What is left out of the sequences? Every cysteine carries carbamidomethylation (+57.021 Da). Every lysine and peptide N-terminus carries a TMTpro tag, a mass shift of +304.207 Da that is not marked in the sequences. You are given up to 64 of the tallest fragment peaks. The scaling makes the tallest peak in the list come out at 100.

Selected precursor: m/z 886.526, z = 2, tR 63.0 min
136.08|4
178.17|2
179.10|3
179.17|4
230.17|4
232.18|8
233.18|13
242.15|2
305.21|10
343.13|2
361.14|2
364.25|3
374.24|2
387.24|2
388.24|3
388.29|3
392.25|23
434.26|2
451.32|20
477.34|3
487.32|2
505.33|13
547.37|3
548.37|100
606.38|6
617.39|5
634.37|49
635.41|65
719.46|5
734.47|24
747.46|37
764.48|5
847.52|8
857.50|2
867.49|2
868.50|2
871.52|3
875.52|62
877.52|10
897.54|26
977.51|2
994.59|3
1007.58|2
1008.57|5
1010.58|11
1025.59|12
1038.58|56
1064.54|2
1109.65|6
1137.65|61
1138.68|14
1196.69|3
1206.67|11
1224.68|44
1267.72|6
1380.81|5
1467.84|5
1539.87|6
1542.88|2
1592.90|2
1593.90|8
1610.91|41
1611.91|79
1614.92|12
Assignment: SLELQYVSPK (very high, 99%)
Calculated mass: 1771.0377 Da
Explained intensity: 76%
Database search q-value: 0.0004
Source protein: Serine/threonine-protein kinase mTOR (Mtor, Q9JLN9)
Identified fragments: 451.32 (y1), 548.37 (y2), 635.41 (y3), 734.47 (y4), 897.54 (y5), 1025.59 (y6), 1138.68 (y7), 1267.72 (y8), 1380.81 (y9), 392.25 (b1), 505.33 (b2), 634.37 (b3), 747.46 (b4), 875.52 (b5), 1038.58 (b6), 1137.65 (b7), 1224.68 (b8), 617.39 (y3-18), 1007.58 (y6-18), 1008.57 (y6-17), 487.32 (b2-18), 857.50 (b5-18), 1206.67 (b8-18), 364.25 (a1), 477.34 (a2), 606.38 (a3), 719.46 (a4), 847.52 (a5), 1010.58 (a6), 1109.65 (a7), 1196.69 (a8), 877.52 (precursor-18^2), 242.15 (internal LQ), 136.08 (imm(Y)), 305.21 (tag ion)

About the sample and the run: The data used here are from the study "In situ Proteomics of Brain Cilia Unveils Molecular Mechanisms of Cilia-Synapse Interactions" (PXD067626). Sample origin: Mus musculus. Experimental condition: extract: streptavidin-enriched biotinylated proteins; fraction: fraction 8. Digestion protease: trypsin. For these spectra the fragmentation method was HCD.